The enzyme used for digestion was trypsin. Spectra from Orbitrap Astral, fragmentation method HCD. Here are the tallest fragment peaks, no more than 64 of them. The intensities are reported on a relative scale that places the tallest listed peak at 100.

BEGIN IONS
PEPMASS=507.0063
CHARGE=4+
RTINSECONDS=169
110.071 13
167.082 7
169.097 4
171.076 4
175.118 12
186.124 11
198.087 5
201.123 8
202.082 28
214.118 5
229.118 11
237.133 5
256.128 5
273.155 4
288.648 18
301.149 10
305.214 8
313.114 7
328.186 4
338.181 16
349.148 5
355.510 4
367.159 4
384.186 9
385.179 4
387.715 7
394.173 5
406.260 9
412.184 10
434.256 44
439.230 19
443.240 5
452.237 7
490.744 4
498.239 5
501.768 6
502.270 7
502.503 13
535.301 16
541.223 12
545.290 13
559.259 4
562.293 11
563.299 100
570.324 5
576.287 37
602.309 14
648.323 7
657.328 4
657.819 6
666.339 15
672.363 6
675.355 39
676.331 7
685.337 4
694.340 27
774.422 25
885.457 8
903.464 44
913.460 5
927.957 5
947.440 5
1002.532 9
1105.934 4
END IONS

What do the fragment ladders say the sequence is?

Precursor neutral mass is 2023.996 Da (m/z 507.0063, charge state 4+).

For the y series, read from the C-terminus and start from water plus a proton (19.018):
y1 175.118: +156.100 = R
y2 338.181: +163.063 = Y
y3 439.230: +101.049 = T
y4 576.287: +137.057 = H
y5 675.355: +99.068 = V
y6 774.422: +99.067 = V
y7 903.464: +129.042 = E
y8 1002.532: +99.068 = V
Last y ion to whole peptide (MH+): 1022.47 = a gap, not read here

Start at 1.007 (a proton) and follow the b series from the N-terminus:
b1 434.256: +433.249 = E with the terminal +304.21
b2 563.299: +129.043 = E
b3 694.340: +131.041 = M

Given the precursor mass, the b ion at 694.340 and the y ion at 1002.532 break bonds that are 329.14 apart: a gap, not read here

Partial sequence: (tmtpro)-EEM<329.14>VEVVHTYR.

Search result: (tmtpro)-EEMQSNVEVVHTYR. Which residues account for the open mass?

QSN accounts for the 329.14 gap (calc. 329.134).
Total: 2023.996 Da calculated, 2023.996 Da from the precursor.

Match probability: 99%
Fragment annotation: y1 at 175.118 | y2 at 338.181 | y3 at 439.230 | y4 at 576.287 | y4^2 at 288.648 | y5 at 675.355 | y6 at 774.422 | y6^2 at 387.715 | y7 at 903.464 | y7^2 at 452.237 | y8 at 1002.532 | y8^2 at 501.768 | y10^2 at 602.309 | y11^2 at 666.339 | b1 at 434.256 | b2 at 563.299 | b3 at 694.340 | y4-17 at 559.259 | y7-18 at 885.457 | y11-18^2 at 657.328 | y11-17^2 at 657.819 | b2-18 at 545.290 | b3-18 at 676.331 | a1 at 406.260 | a2 at 535.301 | precursor-18^4 at 502.503 | int(NV-28) at 186.124 | int(VE-28) at 201.123 | int(SN) at 202.082 | int(NV) at 214.118 | int(VE) at 229.118 | int(VH) at 237.133 | int(SNV) at 301.149 | int(VEV) at 328.186 | imm H at 110.071 | tag ion at 305.214 | y8^2 M+1 at 502.270